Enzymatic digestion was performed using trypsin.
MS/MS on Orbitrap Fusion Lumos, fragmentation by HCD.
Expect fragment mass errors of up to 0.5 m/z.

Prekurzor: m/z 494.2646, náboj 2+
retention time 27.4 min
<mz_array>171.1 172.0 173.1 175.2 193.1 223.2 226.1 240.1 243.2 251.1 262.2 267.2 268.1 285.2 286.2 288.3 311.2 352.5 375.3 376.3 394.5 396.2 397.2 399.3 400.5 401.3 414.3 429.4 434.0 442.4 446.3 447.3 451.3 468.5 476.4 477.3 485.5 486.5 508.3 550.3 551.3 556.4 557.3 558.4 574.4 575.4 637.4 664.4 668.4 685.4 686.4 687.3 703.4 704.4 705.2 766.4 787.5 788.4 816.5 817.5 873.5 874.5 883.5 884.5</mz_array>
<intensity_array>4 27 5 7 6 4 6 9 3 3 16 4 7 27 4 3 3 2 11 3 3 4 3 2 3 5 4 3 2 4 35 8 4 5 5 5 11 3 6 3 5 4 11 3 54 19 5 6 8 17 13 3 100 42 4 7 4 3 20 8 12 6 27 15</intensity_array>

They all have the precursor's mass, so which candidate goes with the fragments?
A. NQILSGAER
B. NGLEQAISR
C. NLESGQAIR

(B)
Matching the b and y ions to the spectrum gives 5 for A, 13 for B and 3 for C.

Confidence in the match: 99%
Matched peaks: b2 = 172.0; y1 = 175.2; y2 = 262.2; b3-H2O = 267.2; b3-NH3 = 268.1; b3 = 285.2; y3 = 375.3; y3 isotope = 376.3; b4-H2O = 396.2; b4 = 414.3; y4 = 446.3; y4 isotope = 447.3; precursor-H2O++ = 485.5; y5-H2O = 556.4; y5-NH3 = 557.3; y5-NH3 isotope = 558.4; y5 = 574.4; y5 isotope = 575.4; y6-H2O = 685.4; y6 = 703.4; y6 isotope = 704.4; y7 = 816.5; y7 isotope = 817.5; y8 = 873.5; y8 isotope = 874.5